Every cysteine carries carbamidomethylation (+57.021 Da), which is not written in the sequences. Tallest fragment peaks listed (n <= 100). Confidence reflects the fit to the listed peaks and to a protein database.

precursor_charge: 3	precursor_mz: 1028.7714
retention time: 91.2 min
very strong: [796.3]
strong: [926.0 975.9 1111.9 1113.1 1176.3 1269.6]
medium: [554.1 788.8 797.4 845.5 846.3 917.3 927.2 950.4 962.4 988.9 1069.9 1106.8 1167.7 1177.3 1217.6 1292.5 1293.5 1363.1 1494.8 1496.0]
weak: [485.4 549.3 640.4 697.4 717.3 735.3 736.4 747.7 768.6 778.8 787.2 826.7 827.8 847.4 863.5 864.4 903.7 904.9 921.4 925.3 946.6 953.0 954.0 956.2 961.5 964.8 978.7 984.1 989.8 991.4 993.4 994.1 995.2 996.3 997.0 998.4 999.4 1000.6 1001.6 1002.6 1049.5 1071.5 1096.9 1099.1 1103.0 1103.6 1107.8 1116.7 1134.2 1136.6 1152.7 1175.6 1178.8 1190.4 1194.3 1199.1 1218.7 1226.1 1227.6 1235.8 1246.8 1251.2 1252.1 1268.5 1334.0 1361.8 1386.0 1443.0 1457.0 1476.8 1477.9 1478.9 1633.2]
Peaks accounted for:
  549.3 b5
  717.3 b6-H2O
  735.3 b6
  796.3 b13²⁺ or y15²⁺
  845.5 y16²⁺
  946.6 y9
  1049.5 b8
  1111.9 y20²⁺
  1175.6 y21²⁺
Proposed peptide: SDCGEWQWSVCVPTNGDCGLGTREGTR
Match probability: 0.90
Could also be: none close
Modified residues: only the fixed ones; Elemental formula: C125H190N40O46S3; Precursor mass error: +0.1 ppm; Share of listed intensity explained: 28%; Bond coverage: 6 of 26; From protein: Pleiotrophin (PTN, P32760); Location: 43-69; Species: Gallus gallus; Stretches of unproven order: S1-E5, S9-C11, V12-C18, G19-R27

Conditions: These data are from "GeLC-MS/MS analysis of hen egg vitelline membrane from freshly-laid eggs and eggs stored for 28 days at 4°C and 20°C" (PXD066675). The origin of the sample is Gallus gallus. Sample conditions: strain: Lohmann Tradition laying hens; material: egg vitelline membrane; time: 0 days (freshly laid); treatment: none (freshly laid). Proteolysis: trypsin. Mass spectrometer: LTQ Orbitrap Velos. Fragment tolerance: 0.5 m/z.